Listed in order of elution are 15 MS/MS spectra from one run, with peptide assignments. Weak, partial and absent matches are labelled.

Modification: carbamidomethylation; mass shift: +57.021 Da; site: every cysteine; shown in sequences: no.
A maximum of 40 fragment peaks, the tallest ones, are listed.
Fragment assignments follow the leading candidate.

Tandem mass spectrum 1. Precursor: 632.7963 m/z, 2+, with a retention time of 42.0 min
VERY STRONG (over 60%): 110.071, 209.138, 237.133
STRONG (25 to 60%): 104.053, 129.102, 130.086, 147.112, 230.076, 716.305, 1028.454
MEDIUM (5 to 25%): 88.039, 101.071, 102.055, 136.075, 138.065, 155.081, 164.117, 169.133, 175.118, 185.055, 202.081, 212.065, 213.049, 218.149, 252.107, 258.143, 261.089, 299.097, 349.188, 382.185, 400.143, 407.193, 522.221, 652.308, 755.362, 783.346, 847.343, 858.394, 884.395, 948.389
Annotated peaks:
a2: 209.138
immonium H: 110.071
b2: 237.133
y1-H2O: 129.102
y1: 147.112
y8: 1028.454
immonium M: 104.053
y1-NH3: 130.086
immonium Y: 136.075
immonium D: 88.039
y3: 407.193
b7: 858.394
y2-H2O: 258.143
immonium E: 102.055
b3-H2O: 382.185
y4: 522.221
internal ME: 261.089
Plausible peptides:
* HVYTELDMEK - 0.80
* other - 0.20

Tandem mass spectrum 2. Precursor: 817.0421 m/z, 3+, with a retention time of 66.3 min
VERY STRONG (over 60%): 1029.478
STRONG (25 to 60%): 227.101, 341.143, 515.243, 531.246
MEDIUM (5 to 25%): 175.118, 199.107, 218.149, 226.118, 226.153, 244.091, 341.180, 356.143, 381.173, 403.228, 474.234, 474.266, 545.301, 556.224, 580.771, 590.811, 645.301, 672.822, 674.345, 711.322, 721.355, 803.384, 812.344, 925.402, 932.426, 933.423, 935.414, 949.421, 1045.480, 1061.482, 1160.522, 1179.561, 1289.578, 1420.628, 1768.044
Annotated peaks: no assignments
Plausible peptides: unidentified

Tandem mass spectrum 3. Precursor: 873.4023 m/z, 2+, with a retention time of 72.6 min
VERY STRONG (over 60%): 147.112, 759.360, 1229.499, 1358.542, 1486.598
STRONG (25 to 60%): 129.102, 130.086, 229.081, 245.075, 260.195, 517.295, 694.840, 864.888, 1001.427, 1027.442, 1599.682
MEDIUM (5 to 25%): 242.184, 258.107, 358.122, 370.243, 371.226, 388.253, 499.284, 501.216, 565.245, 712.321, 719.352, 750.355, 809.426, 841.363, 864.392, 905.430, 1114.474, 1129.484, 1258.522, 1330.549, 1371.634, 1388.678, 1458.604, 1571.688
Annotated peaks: no assignments
Plausible peptides: no confident match

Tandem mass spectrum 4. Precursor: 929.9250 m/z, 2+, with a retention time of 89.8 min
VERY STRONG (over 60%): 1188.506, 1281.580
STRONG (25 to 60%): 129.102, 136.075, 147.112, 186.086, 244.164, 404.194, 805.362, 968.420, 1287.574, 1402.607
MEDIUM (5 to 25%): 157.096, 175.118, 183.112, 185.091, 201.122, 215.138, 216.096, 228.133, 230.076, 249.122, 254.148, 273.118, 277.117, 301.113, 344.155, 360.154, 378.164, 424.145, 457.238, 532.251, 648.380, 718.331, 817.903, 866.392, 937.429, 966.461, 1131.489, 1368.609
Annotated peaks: no assignments
Plausible peptides: no confident match

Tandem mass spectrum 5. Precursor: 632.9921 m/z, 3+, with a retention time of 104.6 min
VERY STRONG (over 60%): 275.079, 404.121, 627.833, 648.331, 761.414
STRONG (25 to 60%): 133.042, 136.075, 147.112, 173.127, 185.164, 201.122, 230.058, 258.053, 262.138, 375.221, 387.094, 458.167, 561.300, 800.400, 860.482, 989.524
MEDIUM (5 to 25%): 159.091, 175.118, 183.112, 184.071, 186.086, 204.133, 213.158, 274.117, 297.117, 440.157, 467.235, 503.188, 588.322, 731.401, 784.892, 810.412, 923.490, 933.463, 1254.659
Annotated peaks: no assignments
Plausible peptides: unknown

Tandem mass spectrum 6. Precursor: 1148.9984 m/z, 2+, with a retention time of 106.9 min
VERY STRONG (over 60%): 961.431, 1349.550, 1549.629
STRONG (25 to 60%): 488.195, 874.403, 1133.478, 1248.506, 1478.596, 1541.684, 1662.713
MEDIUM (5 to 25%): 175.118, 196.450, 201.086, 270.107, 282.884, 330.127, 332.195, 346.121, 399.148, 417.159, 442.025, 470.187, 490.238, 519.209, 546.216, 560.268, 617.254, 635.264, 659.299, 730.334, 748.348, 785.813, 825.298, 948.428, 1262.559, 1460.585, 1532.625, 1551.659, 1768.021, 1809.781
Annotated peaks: no assignments
Plausible peptides: no peptide assigned

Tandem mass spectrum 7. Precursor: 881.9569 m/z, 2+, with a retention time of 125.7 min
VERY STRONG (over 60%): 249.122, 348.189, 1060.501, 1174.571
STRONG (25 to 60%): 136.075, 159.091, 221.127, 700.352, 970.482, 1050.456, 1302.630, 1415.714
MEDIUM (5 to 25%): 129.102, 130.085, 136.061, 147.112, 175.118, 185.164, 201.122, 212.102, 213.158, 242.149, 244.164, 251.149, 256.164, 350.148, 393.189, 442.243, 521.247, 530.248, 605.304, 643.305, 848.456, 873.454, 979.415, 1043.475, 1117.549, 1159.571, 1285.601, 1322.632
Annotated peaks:
b3: 348.189
y11: 1302.630
immonium W: 159.091
y12: 1415.714
y1-H2O: 129.102
y1: 147.112
y11-NH3: 1285.601
prec-NH3 2+: 873.454
y1-NH3: 130.085
y11-NH3 2+: 643.305
Plausible peptides:
* SFLLISPLNDQWSDK - 0.50
* GLRDNFQTEIQTVNK - 0.20
* other - 0.30

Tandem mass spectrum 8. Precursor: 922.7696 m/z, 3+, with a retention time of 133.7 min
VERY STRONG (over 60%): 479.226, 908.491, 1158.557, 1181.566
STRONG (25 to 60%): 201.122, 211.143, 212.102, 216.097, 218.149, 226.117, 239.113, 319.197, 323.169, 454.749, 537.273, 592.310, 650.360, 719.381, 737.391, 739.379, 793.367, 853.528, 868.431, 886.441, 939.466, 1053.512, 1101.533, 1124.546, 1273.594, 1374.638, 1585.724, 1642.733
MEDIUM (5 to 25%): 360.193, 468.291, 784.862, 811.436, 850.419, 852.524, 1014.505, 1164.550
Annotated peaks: no assignments
Plausible peptides: unknown

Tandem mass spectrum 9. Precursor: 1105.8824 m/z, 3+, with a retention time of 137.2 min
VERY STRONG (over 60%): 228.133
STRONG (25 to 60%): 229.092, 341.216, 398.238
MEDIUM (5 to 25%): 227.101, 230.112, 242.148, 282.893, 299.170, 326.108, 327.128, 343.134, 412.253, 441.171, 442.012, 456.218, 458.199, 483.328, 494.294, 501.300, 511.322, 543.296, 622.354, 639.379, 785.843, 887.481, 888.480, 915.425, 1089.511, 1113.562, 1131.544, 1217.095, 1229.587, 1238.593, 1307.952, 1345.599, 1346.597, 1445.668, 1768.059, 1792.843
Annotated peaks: no assignments
Plausible peptides: not identified

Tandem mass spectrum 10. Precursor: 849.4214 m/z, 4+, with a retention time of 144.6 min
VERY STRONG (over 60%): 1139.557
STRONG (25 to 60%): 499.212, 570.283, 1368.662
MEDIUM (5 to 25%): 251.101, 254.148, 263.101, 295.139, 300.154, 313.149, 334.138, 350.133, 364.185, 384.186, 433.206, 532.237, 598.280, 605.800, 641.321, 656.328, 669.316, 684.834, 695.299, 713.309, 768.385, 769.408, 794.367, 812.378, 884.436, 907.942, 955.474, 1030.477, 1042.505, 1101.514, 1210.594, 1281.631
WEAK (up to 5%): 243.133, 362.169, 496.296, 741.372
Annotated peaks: no assignments
Plausible peptides: no peptide assigned

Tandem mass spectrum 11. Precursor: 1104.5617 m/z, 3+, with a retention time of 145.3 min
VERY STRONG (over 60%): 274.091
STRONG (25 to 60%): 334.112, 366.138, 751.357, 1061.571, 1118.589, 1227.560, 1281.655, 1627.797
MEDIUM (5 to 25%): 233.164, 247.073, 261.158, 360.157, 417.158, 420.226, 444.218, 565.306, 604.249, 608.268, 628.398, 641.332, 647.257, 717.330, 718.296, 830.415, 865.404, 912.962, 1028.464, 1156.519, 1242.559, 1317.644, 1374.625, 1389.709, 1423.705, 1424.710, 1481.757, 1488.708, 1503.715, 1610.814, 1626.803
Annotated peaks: no assignments
Plausible peptides: unknown

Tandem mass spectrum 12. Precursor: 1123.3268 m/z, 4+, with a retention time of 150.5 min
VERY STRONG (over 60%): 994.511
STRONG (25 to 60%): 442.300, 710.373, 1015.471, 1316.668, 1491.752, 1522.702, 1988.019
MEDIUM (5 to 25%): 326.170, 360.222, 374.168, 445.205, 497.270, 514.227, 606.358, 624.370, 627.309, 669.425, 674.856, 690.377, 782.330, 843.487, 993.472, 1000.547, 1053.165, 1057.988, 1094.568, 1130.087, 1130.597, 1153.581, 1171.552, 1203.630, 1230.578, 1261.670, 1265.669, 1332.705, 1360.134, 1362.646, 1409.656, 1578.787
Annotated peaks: no assignments
Plausible peptides: no reliable match

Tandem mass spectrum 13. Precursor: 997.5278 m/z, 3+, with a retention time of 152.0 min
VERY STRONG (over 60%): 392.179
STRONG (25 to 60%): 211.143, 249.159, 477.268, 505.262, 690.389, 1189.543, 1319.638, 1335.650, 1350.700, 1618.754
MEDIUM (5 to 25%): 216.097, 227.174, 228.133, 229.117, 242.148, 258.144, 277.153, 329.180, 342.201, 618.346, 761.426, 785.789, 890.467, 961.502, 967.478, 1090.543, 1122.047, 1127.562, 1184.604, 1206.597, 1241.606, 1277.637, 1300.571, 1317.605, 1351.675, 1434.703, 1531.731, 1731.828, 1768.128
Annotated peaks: no assignments
Plausible peptides: not identified

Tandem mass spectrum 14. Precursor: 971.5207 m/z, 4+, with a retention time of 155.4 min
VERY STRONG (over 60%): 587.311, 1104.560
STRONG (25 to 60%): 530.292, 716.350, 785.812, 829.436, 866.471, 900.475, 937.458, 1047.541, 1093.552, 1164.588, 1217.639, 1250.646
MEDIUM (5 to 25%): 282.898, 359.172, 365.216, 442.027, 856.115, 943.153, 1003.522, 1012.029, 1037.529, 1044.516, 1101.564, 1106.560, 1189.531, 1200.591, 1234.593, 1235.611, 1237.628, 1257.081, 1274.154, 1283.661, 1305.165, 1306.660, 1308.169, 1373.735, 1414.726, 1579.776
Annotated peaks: no assignments
Plausible peptides: unknown
Seems to contain ions of: AWGPGLEGGIVGKPAAFVVESIGTDVGVLGFAIEGPSQAK (4+), giving y5 530.292, y6 587.311, y8 829.436, y9 900.475, y10 1047.541, y14 1373.735

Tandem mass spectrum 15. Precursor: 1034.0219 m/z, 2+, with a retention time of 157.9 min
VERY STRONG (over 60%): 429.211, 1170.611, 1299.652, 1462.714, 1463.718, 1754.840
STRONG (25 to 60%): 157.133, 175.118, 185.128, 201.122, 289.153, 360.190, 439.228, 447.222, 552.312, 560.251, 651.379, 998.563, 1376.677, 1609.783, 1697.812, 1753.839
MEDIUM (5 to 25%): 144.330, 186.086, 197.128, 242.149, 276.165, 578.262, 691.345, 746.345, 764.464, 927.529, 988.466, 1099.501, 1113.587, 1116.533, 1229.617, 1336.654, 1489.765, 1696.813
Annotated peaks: no assignments
Plausible peptides: no peptide assigned

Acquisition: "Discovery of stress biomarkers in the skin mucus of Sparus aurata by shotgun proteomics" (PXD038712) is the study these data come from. The sample material stems from Sparus aurata. Conditions of this sample: material: skin mucus; treatment: hypoxia. Protein digestion was performed with trypsin. Which instrument? Q Exactive.